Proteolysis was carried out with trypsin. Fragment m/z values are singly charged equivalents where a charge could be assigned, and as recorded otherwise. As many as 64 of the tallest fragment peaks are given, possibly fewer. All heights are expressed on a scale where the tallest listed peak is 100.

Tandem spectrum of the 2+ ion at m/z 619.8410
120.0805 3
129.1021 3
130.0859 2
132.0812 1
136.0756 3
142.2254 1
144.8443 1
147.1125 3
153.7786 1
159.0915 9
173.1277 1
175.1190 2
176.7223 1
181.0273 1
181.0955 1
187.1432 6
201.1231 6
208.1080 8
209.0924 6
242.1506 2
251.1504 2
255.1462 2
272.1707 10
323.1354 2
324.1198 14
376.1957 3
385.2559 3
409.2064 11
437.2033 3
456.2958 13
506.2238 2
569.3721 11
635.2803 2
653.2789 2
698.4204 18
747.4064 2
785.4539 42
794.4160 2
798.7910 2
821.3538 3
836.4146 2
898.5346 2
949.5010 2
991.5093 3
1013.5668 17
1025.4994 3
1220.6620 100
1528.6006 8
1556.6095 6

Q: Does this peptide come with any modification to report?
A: No, none.

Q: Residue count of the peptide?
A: A total of 11 residues.

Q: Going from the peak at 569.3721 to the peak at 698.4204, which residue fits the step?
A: The gap equals 129.0483 and corresponds to glutamate (E), which has a residue mass of 129.0426.

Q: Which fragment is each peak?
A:
mz,ion
173.1277,internal-LS-CO
175.1190,y1+
201.1231,internal-LS
208.1080,b2-H2O+
209.0924,b2-NH3+
255.1462,y2-NH3+
272.1707,y2+
323.1354,b3-H2O+
324.1198,b3-NH3+
385.2559,y3+
437.2033,b4-NH3+
456.2958,y4+
569.3721,y5+
653.2789,b6-NH3+
698.4204,y6+
785.4539,y7+
836.4146,b8-H2O+
898.5346,y8+
949.5010,b9-H2O+
1013.5668,y9+

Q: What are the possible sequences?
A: QPDLSEIALPR
Estimated probability: 0.99